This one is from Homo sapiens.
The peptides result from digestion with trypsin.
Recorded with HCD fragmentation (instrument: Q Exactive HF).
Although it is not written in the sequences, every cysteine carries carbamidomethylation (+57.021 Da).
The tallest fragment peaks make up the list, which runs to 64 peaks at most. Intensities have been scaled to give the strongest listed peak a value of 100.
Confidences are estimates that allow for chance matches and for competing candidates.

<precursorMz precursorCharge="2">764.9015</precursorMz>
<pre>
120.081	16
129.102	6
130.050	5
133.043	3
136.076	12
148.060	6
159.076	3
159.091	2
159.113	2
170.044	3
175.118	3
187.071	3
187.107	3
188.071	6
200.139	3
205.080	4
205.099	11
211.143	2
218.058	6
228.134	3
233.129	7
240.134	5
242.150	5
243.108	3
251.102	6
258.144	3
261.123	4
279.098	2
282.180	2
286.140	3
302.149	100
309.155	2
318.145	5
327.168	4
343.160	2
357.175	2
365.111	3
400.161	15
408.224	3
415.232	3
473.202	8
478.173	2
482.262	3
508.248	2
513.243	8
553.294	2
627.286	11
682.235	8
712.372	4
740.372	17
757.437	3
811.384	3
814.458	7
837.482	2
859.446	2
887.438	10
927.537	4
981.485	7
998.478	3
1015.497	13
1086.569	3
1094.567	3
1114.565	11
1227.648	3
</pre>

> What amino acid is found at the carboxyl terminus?
W = tryptophan.

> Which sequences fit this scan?
DFHINLFQVLPW, 0.99

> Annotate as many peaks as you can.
{"imm F": 120.081, "imm W": 159.091, "int(IN-CO)": 200.139, "y1": 205.099, "int(LP)": 211.143, "int(IN)": 228.134, "y2": 302.149, "b3": 400.161, "y3": 415.232, "b8 2+": 508.248, "b4": 513.243, "b5": 627.286, "a6": 712.372, "b6": 740.372, "a7": 859.446, "b7": 887.438, "b8-NH3": 998.478, "b8": 1015.497, "a9": 1086.569, "b9": 1114.565, "b10": 1227.648}

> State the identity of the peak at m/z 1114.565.
It is b9 at m/z 1114.565: the first 9 residues (DFHINLFQV), charge 1+.

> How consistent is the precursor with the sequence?
Calculated m/z 764.9010 implies an error of +0.7 ppm.